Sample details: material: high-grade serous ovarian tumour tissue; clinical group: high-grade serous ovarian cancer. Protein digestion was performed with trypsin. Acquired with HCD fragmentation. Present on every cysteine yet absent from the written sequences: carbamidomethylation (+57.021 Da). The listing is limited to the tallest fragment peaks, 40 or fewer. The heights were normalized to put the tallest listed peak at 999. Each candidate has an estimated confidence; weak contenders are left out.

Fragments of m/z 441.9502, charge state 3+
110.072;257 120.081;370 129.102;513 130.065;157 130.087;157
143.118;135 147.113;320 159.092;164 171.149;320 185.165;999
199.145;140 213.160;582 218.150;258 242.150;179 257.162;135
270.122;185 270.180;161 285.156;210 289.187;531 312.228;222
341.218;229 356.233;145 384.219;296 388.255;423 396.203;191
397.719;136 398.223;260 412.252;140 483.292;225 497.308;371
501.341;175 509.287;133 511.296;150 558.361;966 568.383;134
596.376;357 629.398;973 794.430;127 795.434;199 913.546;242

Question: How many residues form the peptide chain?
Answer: 15 residues.

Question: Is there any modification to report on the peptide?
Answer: No, nothing to report.

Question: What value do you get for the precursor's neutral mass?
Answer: 1322.829 Da, where the mass equals 3 times (m/z − 1.00728).

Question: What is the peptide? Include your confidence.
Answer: VIVVGAGVAGLVAAK
Confidence: 99%
Competing matches: nothing close

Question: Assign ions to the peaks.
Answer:
ion	m/z
y1-H2O	129.102
y1-NH3	130.087
y1	147.113
internal VV-CO	171.149
a2	185.165
internal VV	199.145
b2	213.160
y2	218.150
internal AGL	242.150
internal GLV	270.180
internal VGAG	285.156
y3	289.187
b3	312.228
internal VAGL	341.218
y4	388.255
y5	501.341
y6	558.361
a7	568.383
b7	596.376
y7	629.398
y11	913.546

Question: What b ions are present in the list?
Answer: b2, b3 and b7.

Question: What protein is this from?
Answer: L-amino-acid oxidase (IL4I1, Q96RQ9), residues 62 to 76.

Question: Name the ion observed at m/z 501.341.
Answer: m/z 501.341: y5, the last 5 residues (LVAAK), charge 1+.

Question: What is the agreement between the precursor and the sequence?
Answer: The m/z should be 441.9501 in theory, so the error is +0.2 ppm.